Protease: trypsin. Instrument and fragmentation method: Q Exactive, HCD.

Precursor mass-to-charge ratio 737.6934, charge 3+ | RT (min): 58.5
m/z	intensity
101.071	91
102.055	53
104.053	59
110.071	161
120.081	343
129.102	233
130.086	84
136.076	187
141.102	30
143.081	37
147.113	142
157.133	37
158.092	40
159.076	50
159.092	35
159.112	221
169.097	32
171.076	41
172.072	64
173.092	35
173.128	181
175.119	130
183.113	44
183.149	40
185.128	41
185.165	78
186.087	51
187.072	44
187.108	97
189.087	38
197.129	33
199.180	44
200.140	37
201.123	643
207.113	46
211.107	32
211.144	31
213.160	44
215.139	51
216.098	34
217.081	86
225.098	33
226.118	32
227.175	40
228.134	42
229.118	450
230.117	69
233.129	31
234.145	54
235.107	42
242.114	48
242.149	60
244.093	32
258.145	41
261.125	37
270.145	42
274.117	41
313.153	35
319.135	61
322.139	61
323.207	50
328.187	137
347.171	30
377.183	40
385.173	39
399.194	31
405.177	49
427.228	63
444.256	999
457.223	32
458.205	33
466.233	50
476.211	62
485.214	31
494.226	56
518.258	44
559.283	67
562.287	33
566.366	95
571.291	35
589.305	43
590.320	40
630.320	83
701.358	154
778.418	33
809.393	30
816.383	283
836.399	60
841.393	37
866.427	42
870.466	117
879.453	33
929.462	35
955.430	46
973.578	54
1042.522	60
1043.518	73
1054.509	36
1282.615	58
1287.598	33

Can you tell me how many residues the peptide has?
A total of 20 residues.

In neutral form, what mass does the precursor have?
2210.058 Da, which is the difference m/z − 1.00728 multiplied by 3.

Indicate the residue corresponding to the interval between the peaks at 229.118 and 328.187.
With a residue mass of 99.068, valine (V) matches the gap of 99.069.

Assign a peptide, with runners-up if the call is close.
1) DLVLM(ox)SHLQDNIDAADPATR - confident

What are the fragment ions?
| m/z | ion |
|---|---|
| 101.071 | Q immonium |
| 104.053 | M immonium |
| 110.071 | H immonium |
| 141.102 | internal PA-CO |
| 143.081 | internal AA |
| 158.092 | y1-NH3 |
| 159.076 | internal DA-CO |
| 169.097 | internal PA |
| 173.092 | internal AT |
| 175.119 | y1 |
| 185.165 | internal LV-CO |
| 187.072 | internal DA |
| 200.140 | internal NI-CO |
| 201.123 | a2 |
| 211.107 | b2-H2O |
| 213.160 | internal LV |
| 216.098 | internal QD-CO |
| 225.098 | internal SH |
| 228.134 | internal NI |
| 229.118 | b2 |
| 242.149 | internal LQ |
| 244.093 | internal QD |
| 261.125 | internal LM(ox) |
| 270.145 | internal PAT |
| 328.187 | b3 |
| 385.173 | internal DPAT |
| 427.228 | y4-NH3 |
| 444.256 | y4 |
| 485.214 | internal LM(ox)SH |
| 559.283 | y5 |
| 630.320 | y6 |
| 701.358 | y7 |
| 816.383 | y8 |
| 929.462 | y9 |
| 1043.518 | y10 |
| 1282.615 | b11 |